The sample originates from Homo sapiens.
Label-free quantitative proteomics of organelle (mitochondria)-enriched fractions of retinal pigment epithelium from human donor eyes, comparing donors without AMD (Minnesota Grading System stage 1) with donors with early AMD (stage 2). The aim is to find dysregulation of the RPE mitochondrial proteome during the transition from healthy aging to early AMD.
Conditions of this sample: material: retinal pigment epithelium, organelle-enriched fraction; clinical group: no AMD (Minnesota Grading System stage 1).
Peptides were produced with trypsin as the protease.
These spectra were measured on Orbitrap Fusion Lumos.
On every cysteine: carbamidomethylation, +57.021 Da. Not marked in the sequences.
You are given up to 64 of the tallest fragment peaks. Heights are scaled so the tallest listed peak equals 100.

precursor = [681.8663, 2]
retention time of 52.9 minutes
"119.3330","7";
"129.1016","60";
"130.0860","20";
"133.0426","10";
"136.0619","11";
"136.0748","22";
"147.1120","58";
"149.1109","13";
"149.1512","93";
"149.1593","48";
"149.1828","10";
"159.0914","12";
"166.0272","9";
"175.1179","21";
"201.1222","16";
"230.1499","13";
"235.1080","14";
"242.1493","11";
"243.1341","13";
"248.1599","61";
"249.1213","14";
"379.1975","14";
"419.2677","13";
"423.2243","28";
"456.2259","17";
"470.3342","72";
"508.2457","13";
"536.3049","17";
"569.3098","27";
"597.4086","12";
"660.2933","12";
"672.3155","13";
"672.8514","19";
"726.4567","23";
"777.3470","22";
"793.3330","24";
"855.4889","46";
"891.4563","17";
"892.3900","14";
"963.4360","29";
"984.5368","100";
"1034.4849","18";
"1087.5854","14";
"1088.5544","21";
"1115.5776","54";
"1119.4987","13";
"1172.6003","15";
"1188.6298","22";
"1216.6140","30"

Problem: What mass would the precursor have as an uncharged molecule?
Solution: 1361.718 Da, from (m/z − 1.00728) × 2.

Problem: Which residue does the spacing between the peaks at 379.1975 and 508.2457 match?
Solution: Difference 129.0482, in line with glutamate (E) (residue mass 129.0426).

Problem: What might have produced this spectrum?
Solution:
1. RLITLEEEMTK	firm

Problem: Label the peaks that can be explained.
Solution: b8 at 984.5368, y2 at 248.1599, y1-H2O at 129.1016, y1 at 147.1120, b9 at 1115.5776, b7 at 855.4889, b10 at 1216.6140, y8-NH3 at 963.4360, b6 at 726.4567, y10-H2O at 1188.6298, y1-NH3 at 130.0860, parent-H2O^2 at 672.8514, a9 at 1087.5854, y3 at 379.1975, y4 at 508.2457, y2-H2O at 230.1499, internal LE at 243.1341, b5 at 597.4086